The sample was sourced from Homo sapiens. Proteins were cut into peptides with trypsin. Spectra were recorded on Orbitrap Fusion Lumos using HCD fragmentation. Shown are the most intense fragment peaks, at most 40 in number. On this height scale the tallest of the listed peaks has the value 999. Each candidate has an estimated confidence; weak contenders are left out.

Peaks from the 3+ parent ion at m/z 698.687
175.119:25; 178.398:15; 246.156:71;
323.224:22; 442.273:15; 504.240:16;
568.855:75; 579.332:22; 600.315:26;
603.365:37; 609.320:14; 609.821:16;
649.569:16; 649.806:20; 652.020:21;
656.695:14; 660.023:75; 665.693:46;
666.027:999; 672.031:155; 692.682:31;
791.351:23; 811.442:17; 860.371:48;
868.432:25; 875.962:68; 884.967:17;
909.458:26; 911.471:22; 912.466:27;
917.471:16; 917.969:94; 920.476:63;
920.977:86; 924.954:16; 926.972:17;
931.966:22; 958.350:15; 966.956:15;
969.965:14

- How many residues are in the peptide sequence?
  12 residues.

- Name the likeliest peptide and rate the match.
  1. (+304.21)-QRK(+304.21)DS(+79.97)ASEEEAR	98%

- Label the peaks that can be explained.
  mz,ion
175.119,y(1)
246.156,y(2)
504.240,y(4)
568.855,b(4)^2
603.365,b(5)-H3PO4^2
666.027,p-H3PO4^3
692.682,p-H2O^3
791.351,y(7)
811.442,b(9)-H3PO4^2
860.371,y(8)-H3PO4
875.962,b(10)-H3PO4^2
924.954,b(10)^2
958.350,y(8)

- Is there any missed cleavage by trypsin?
  Total missed: 2 (after R2 and K3).